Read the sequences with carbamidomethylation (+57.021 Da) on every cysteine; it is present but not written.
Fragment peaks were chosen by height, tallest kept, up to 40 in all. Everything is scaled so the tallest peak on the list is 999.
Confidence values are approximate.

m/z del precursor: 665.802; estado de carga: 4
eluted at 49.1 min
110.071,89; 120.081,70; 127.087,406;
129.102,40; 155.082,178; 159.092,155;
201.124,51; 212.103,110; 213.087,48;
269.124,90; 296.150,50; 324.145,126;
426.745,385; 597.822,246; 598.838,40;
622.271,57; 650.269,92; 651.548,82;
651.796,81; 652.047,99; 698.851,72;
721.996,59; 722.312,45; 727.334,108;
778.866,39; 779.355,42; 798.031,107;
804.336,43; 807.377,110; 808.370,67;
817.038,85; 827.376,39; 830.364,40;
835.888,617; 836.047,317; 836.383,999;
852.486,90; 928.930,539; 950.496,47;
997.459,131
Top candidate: GPGGPDWHWGGCSDNIDFGRLFGR (very high)
Modifications: only the fixed ones; Matched intensity: 90%; Backbone bonds with an ion: 13 of 23; Neutral mass: 2659.179 Da; Residues whose order the peaks leave open: P5-D6, S13-D14, N15-D17, F18-R24
Fragment ions:
110.071,89 [immonium H]; 120.081,70 [immonium F]; 127.087,406 [a2];
129.102,40 [none]; 155.082,178 [b2]; 159.092,155 [immonium W];
201.124,51 [none]; 212.103,110 [b3]; 213.087,48 [int(PD)];
269.124,90 [b4]; 296.150,50 [int(WH-CO)]; 324.145,126 [int(WH)];
426.745,385 [y7++]; 597.822,246 [y10++]; 598.838,40 [none];
622.271,57 [none]; 650.269,92 [none]; 651.548,82 [y23++++];
651.796,81 [y23++++ 13C]; 652.047,99 [y23++++ 13C2]; 698.851,72 [y12++];
721.996,59 [none]; 722.312,45 [none]; 727.334,108 [y18+++];
778.866,39 [y13++]; 779.355,42 [none]; 798.031,107 [y20+++];
804.336,43 [b8]; 807.377,110 [y14++]; 808.370,67 [none];
817.038,85 [y21+++]; 827.376,39 [y15-NH3++]; 830.364,40 [none];
835.888,617 [y15++]; 836.047,317 [y22+++]; 836.383,999 [y15++ 13C];
852.486,90 [y7]; 928.930,539 [y16++]; 950.496,47 [none];
997.459,131 [y17++]

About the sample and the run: Experimental condition: run type: standard. Fragmentation was done with HCD. No biological sample was used; the peptides were synthesised.